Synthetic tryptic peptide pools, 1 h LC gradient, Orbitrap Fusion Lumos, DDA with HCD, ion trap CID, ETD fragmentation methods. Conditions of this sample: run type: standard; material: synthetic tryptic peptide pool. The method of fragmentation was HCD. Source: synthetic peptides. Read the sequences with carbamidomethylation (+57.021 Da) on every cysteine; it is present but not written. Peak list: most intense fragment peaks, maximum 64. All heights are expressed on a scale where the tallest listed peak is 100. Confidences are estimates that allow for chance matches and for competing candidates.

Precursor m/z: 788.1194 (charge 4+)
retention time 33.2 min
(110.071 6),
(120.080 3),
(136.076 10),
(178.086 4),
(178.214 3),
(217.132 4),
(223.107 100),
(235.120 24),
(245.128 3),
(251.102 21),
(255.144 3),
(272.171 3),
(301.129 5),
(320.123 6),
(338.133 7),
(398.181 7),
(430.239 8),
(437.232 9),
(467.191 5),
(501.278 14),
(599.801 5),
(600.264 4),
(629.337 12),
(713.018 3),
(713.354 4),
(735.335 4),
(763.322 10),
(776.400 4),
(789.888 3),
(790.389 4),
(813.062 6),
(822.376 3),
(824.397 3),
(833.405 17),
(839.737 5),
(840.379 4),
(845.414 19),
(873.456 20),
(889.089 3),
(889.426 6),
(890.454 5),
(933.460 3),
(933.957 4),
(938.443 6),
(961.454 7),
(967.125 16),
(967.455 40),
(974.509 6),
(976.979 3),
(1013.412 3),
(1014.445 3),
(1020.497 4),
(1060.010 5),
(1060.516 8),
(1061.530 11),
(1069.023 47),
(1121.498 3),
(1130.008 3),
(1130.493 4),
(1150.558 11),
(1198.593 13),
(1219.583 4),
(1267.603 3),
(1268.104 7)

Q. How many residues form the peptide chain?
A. It has 29 residues.

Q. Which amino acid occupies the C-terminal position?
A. Arginine (R).

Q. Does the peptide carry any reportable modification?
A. No reportable modification.

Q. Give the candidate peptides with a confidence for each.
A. SYSFMPHYPSSSLSSGHVHSTPFQAGTPR 99%

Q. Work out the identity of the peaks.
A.
- imm(H), 110.07
- imm(F), 120.08
- imm(Y), 136.08
- internal PF-CO, 217.13
- a2, 223.11
- internal PH, 235.12
- internal PF, 245.13
- b2, 251.10
- y2-NH3, 255.14
- y2, 272.17
- internal HY, 301.13
- b3-H2O, 320.12
- b3, 338.13
- internal PHY, 398.18
- y4, 430.24
- y8 2+, 437.23
- b4-H2O, 467.19
- y5, 501.28
- y11 2+, 599.80
- y6, 629.34
- y21 3+, 713.02
- y21 3+ isotope, 713.35
- y7, 776.40
- y15 2+, 789.89
- y15 2+ isotope, 790.39
- y23 3+, 813.06
- y16-H2O 2+, 824.40
- y16 2+, 833.41
- y24 3+, 845.41
- y8, 873.46
- y25 3+, 889.09
- y25 3+ isotope, 889.43
- y18 2+, 933.46
- y18 2+ isotope, 933.96
- y27 3+, 967.13
- y27 3+ isotope, 967.46
- y9, 974.51
- y19 2+, 976.98
- b8, 1013.41
- y20 2+, 1020.50
- y21-H2O 2+, 1060.01
- y21-NH3 2+, 1060.52
- y10, 1061.53
- y21 2+, 1069.02
- b21-H2O 2+, 1130.01
- b21-H2O 2+ isotope, 1130.49
- y22 2+, 1150.56
- y11, 1198.59
- y24 2+, 1267.60
- y24 2+ isotope, 1268.10

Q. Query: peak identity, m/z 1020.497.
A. Assignment for m/z 1020.497: y20 2+, i.e. the last 20 residues (SSSLSSGHVHSTPFQAGTPR), charge 2+.

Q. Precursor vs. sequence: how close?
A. Theoretical m/z 788.1188; mass error +0.8 ppm.

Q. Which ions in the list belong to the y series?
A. y2, y4, y5, y6, y7, y8, y9, y10, y11, y15, y16, y18, y19, y20, y21, y22, y23, y24, y25 and y27.

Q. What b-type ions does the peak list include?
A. b2, b3 and b8.